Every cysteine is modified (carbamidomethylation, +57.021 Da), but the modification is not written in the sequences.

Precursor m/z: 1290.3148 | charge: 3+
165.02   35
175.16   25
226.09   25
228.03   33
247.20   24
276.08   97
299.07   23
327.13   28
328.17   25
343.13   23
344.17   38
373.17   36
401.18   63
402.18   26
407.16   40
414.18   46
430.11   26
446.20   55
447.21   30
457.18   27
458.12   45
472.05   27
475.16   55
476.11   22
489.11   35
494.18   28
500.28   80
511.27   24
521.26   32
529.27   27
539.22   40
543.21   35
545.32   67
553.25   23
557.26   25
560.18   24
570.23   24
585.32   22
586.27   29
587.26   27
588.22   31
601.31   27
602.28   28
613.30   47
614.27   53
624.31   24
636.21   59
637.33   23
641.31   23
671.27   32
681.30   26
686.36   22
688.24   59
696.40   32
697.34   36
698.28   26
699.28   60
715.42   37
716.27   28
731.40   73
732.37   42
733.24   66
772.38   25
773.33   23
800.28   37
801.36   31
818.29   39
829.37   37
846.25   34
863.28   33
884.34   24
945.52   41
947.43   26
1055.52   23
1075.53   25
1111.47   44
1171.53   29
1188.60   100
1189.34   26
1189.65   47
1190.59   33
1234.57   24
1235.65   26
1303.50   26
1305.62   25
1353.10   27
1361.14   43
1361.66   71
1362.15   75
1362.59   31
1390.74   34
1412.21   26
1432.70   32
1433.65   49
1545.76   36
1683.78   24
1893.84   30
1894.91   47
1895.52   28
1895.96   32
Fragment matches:
y1	175.16
y4	446.20
y5	545.32
y6	731.40
y8	945.52
y10	1188.60
y12	1432.70
y13	1545.76
y16	1893.84
y16^2	947.43
y18^2	1055.52
y19^2	1111.47
y21^2	1234.57
y24^2	1361.66
y25^2	1412.21
b2	276.08
b3	407.16
b4	521.26
b5	636.21
b7	863.28
y10-NH3	1171.53
b6-NH3	733.24
b5 iso1	637.33
y6 iso1	732.37
Likeliest peptide: FQMNDNIAITPGVFVITNPNHIEDNETLWVGTIR
Confidence in the match: near certain, 99%
PTMs: none
Molecular formula: C173H266N46O53S
Monoisotopic mass: 3867.9254 Da
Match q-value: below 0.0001
Protein match: Carbohydrate-selective porin OprB (Tery_4465, Q10WC2)
Residues: 534-567
Taxon: Trichodesmium erythraeum
Observed mass: 3867.923 Da
Stretches of unproven order: F1-Q2, N6-I7, A8-I9, P11-V13, F14-V15, T17-N18, P19-H21, E23-D24, N25-E26, T27-L28, G31-I33

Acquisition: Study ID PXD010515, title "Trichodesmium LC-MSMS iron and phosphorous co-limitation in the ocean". In terms of species, the sample is from Trichodesmium erythraeum IMS101. Recorded for this sample: strain: IMS101. Cleavage enzyme: trypsin. Note that the instrument was Orbitrap Fusion. Expect fragment mass errors of up to 0.5 m/z.